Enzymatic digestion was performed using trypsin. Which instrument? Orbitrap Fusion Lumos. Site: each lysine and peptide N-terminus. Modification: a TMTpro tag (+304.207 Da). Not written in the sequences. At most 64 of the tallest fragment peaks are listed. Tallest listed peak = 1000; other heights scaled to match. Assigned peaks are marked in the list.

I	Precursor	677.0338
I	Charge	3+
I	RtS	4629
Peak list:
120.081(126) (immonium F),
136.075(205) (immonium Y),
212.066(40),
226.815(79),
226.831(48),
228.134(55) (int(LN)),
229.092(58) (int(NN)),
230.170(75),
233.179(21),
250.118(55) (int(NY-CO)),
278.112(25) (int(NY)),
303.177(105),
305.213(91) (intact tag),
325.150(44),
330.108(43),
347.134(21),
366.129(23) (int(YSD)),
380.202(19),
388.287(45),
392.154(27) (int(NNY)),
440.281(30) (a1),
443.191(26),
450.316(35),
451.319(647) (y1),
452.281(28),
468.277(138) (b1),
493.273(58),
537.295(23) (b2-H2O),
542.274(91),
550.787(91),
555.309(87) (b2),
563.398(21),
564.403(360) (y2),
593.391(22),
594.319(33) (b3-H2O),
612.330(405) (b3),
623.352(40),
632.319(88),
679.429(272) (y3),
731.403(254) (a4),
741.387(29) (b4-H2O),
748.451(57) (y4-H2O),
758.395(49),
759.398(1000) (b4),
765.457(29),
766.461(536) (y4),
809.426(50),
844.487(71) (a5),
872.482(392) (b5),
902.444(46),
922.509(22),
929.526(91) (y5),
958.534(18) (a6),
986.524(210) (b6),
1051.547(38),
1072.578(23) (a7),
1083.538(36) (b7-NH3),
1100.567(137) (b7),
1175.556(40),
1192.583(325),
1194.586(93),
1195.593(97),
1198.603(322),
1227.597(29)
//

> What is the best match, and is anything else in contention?
* YSGFLNNYSDLK | 0.99
Probable co-eluting peptide: FGNWLEGAR (2+, m/z 677.36): y3 303.177, b4 809.426, y8 902.444, b5 922.509, b6 1051.547